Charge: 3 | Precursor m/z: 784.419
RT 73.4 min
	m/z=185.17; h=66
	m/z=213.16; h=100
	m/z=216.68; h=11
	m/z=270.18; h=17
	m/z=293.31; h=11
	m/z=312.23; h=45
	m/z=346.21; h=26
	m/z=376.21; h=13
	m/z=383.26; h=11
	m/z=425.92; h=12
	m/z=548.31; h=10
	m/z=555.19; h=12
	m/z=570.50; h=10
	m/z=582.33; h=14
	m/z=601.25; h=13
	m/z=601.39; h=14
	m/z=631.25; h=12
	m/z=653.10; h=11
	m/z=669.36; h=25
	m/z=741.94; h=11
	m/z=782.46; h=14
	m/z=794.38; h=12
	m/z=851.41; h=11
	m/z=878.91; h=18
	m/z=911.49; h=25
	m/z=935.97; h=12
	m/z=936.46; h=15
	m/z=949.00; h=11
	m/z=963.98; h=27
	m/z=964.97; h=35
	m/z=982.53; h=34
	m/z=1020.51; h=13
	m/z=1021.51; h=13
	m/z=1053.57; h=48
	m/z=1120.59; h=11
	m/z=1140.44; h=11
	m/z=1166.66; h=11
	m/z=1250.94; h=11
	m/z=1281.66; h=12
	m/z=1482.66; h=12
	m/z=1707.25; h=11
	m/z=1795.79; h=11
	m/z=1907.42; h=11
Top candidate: VLVIGLGNSGC(+57.02)DIAAELSHVAQK
Estimated probability: 0.99
Other possibilities: none
PTMs: carbamidomethylation on C11 | Share of listed intensity explained: 61% | Bonds covered: 13 of 22 | Precursor neutral mass: 2350.235 Da
Peak assignments:
| m/z | ion |
|---|---|
| 185.17 | a2 |
| 213.16 | b2 |
| 270.18 | int VIG |
| 312.23 | b3 |
| 346.21 | y3 |
| 383.26 | int LVIG |
| 582.33 | y5 |
| 669.36 | y6 |
| 782.46 | y7 |
| 878.91 | y17^2 |
| 911.49 | y8 |
| 963.98 | y19^2 |
| 982.53 | y9 |
| 1020.51 | y20^2 |
| 1053.57 | y10 |
| 1166.66 | y11 |
| 1281.66 | y12 |

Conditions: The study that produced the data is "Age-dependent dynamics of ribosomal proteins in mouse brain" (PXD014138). Species of origin: Mus musculus. Sample conditions: strain: CD-1 IGS. The peptides result from digestion with trypsin. Analysis was carried out on Orbitrap Fusion.